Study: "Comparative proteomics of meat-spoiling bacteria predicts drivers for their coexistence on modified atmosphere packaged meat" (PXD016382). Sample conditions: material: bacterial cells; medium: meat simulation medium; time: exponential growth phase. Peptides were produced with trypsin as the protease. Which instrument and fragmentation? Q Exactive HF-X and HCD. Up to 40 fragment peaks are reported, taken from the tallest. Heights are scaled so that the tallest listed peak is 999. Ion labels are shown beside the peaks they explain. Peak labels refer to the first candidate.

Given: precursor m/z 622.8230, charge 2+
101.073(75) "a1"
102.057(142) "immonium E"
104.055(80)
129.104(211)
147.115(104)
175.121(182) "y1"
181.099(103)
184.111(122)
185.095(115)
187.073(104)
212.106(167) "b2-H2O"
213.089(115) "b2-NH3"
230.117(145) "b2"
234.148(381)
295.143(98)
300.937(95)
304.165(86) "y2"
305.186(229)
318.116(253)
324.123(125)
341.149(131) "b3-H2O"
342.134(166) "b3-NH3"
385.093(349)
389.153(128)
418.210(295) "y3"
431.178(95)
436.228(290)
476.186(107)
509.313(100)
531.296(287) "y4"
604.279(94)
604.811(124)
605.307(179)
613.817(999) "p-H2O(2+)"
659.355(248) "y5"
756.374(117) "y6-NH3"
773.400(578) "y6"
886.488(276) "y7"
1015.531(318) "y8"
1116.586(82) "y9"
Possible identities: {"QTELNQLNER": "firm"}
Mods: none | Monoisotopic mass: 1243.6157 Da | Cleavages seen: 9 of 9 | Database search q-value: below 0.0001 | Observed mass: 1243.631 Da